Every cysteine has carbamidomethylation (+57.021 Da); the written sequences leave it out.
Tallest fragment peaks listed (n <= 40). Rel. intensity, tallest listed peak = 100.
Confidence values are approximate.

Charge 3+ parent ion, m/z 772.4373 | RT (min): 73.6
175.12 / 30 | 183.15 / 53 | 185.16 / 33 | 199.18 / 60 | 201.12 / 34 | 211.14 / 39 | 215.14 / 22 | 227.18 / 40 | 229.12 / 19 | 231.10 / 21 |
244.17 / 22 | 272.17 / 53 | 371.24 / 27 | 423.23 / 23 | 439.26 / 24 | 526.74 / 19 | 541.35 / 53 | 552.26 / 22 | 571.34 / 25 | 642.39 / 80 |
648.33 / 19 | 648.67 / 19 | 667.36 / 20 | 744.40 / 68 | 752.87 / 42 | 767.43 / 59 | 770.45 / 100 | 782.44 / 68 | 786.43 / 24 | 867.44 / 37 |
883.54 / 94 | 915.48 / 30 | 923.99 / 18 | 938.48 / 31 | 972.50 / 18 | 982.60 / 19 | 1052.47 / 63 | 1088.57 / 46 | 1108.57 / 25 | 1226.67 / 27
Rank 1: LLSKEPNPPIDEVIQTGIVPR
Chance of being right: 99%
Alternative assignments: none in contention
Modified residues: none | Chemical formula: C104H175N27O32 | Theoretical neutral mass: 2314.2896 Da | Precursor error: +0.2 ppm | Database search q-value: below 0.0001 | Protein match: Importin subunit alpha (100115840, A0A7M7G5U8) | Residues: 101-121 | Taxon: Nasonia vitripennis | Stretches of unproven order: S3-E5, P6-N7, P8-I10, D11-E12, G17-I18
Ions assigned:
175.12 y1
183.15 PI-CO internal
199.18 a2
201.12 LS internal
211.14 PI internal
227.18 b2
229.12 ID internal
272.17 y2
371.24 y3
423.23 PPID internal
541.35 y5
552.26 PPIDE internal
571.34 b5
642.39 y6
667.36 b12^2+
767.43 y14^2+
770.45 y7
782.44 b7
883.54 y8
982.60 y9
1226.67 y11

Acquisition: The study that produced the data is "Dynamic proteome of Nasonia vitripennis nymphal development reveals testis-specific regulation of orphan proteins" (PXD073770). The material is from Nasonia vitripennis. Protease for the digest: trypsin. These spectra were measured on Q Exactive HF.